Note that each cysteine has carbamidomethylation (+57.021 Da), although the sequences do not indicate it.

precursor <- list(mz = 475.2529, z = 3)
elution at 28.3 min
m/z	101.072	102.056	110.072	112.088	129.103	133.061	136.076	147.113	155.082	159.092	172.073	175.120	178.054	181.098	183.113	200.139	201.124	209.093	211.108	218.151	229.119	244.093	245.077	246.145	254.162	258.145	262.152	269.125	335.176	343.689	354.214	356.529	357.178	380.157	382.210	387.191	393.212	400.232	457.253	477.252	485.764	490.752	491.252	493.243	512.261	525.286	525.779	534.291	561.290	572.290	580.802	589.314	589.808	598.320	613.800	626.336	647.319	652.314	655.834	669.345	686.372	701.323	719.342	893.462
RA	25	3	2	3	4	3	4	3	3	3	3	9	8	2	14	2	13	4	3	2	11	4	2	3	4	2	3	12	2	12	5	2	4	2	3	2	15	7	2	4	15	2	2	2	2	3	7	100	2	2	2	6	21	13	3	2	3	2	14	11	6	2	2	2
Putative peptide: LDQPGNLPGSNRR, confident, 99%
Mods: none
Calculated mass: 1422.7328 Da
Share of listed intensity explained: 74%
Source protein: Proliferation marker protein Ki-67 (MKI67, P46013)
Taxon: Homo sapiens
Order taken from the database: G9-R12
Peak labels: 101.07 imm(Q); 112.09 imm(R-NH3); 155.08 internal PG; 172.07 internal GN; 175.12 y1; 201.12 a2; 211.11 b2-H2O; 229.12 b2; 244.09 internal DQ; 269.13 internal PGN; 335.18 y6-NH3 2+; 343.69 y6 2+; 356.53 y10 3+; 357.18 b3; 382.21 internal PGNL; 400.23 y7 2+; 457.25 y8 2+; 477.25 y9-NH3 2+; 485.76 y9 2+; 493.24 b5-H2O; 512.26 internal PGSNR; 525.29 y10-H2O 2+; 525.78 y10-NH3 2+; 534.29 y10 2+; 572.29 y5-NH3; 589.31 y5; 589.81 y11-NH3 2+; 598.32 y11 2+; 647.32 y12-NH3 2+; 655.83 y12 2+; 669.35 y6-NH3; 686.37 y6

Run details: The sample was taken from Homo sapiens. Conditions of this sample: treatment: SP1 motif DNA; method: label-free; reduction/alkylation: DTT and iodoacetamide. The sample was digested using trypsin. Fragment ions were generated by HCD.